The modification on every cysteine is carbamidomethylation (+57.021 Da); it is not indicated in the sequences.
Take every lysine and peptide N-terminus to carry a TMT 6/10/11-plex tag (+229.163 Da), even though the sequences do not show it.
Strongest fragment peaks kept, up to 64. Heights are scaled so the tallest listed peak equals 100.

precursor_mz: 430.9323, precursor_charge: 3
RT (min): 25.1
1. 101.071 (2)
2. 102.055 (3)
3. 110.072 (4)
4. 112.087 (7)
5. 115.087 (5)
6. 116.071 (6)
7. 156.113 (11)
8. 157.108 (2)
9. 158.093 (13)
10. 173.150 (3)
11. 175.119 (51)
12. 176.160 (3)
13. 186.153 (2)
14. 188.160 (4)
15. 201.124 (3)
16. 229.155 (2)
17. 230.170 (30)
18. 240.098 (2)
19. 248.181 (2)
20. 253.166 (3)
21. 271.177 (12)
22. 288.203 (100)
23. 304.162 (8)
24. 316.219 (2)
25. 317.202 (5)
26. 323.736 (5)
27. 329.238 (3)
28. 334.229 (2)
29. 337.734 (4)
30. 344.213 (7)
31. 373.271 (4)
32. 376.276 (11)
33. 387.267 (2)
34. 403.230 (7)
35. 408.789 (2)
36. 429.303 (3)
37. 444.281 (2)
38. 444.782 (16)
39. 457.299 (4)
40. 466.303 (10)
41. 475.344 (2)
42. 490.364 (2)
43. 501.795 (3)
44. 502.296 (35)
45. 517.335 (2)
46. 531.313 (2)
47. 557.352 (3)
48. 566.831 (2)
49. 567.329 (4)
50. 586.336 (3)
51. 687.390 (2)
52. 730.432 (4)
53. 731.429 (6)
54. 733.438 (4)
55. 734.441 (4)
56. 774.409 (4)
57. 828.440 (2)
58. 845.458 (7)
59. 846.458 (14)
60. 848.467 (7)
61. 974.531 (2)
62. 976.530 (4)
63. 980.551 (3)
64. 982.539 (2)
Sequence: SKVDDLR (near certain)
Mods: only the fixed ones | Molecular formula: C50[13C]8H101N13[15N]2O17 | Calculated monoisotopic mass: 1289.7709 Da | Precursor error: +3.2 ppm | Share of listed intensity explained: 58% | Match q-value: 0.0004 | Protein's organism: Mus musculus | Measured neutral mass: 1289.775 Da
Peak labels:
| m/z | ion |
|---|---|
| 288.203 | y2 |
| 175.119 | y1 |
| 502.296 | b5++ |
| 230.170 | whole tag |
| 444.782 | b4++ |
| 158.093 | y1-NH3 |
| 271.177 | y2-NH3 |
| 403.230 | y3 |
| 112.087 | imm(R-NH3) |
| 317.202 | b1 |
| 337.734 | b2++ |
| 387.267 | b3++ |
| 157.108 | y1-H2O |
| 687.390 | internal KVDD |

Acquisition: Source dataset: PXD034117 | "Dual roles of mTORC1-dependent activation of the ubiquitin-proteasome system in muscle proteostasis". The sample was sourced from Mus musculus. Recorded for this sample: material: skeletal muscle. Protease: trypsin. Run on Q Exactive HF.